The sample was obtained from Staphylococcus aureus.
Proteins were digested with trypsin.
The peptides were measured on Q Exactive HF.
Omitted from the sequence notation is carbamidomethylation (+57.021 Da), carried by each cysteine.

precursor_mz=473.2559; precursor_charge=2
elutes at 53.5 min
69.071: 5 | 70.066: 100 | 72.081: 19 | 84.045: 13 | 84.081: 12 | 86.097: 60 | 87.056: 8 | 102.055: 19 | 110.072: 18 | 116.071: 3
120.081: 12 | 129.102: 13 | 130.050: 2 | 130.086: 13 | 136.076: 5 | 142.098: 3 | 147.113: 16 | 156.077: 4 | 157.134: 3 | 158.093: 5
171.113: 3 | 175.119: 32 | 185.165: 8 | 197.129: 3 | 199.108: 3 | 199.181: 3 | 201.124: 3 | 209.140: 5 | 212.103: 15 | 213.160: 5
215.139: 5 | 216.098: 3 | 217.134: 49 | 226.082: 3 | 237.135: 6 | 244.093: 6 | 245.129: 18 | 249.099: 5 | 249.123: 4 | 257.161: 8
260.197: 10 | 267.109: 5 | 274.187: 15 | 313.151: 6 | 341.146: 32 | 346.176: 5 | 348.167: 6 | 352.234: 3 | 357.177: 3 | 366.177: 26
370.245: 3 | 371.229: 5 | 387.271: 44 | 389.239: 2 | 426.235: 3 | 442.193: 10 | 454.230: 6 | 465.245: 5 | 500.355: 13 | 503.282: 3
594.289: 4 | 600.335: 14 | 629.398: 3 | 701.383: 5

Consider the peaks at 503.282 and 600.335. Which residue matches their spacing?
Taking the difference yields 97.053, in agreement with proline (P), residue mass 97.053.

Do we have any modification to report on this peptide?
Nope.

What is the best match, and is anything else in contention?
1) PFTPNEIK	high, 99%

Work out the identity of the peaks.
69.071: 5 [none] | 70.066: 100 [imm(P)] | 72.081: 19 [none] | 84.045: 13 [imm(E-H2O)] | 84.081: 12 [imm(K-NH3)] | 86.097: 60 [imm(L/I)] | 87.056: 8 [imm(N)] | 102.055: 19 [imm(E)] | 110.072: 18 [none] | 116.071: 3 [none]
120.081: 12 [imm(F)] | 129.102: 13 [y1-H2O+] | 130.050: 2 [none] | 130.086: 13 [y1-NH3+] | 136.076: 5 [none] | 142.098: 3 [none] | 147.113: 16 [y1+] | 156.077: 4 [none] | 157.134: 3 [none] | 158.093: 5 [none]
171.113: 3 [int. TP-CO] | 175.119: 32 [none] | 185.165: 8 [none] | 197.129: 3 [none] | 199.108: 3 [int. TP] | 199.181: 3 [none] | 201.124: 3 [none] | 209.140: 5 [none] | 212.103: 15 [int. PN] | 213.160: 5 [none]
215.139: 5 [none] | 216.098: 3 [int. NE-CO] | 217.134: 49 [a2+] | 226.082: 3 [int. NE-H2O] | 237.135: 6 [none] | 244.093: 6 [int. NE] | 245.129: 18 [b2+] | 249.099: 5 [none] | 249.123: 4 [int. FT] | 257.161: 8 [none]
260.197: 10 [y2+] | 267.109: 5 [none] | 274.187: 15 [none] | 313.151: 6 [int. TPN] | 341.146: 32 [int. PNE] | 346.176: 5 [b3+] | 348.167: 6 [none] | 352.234: 3 [none] | 357.177: 3 [int. NEI] | 366.177: 26 [none]
370.245: 3 [none] | 371.229: 5 [y3-H2O+] | 387.271: 44 [none] | 389.239: 2 [y3+] | 426.235: 3 [none] | 442.193: 10 [int. TPNE] | 454.230: 6 [int. PNEI] | 465.245: 5 [none] | 500.355: 13 [none] | 503.282: 3 [y4+]
594.289: 4 [none] | 600.335: 14 [y5+] | 629.398: 3 [none] | 701.383: 5 [y6+]

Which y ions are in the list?
y1, y2, y3, y4, y5 and y6.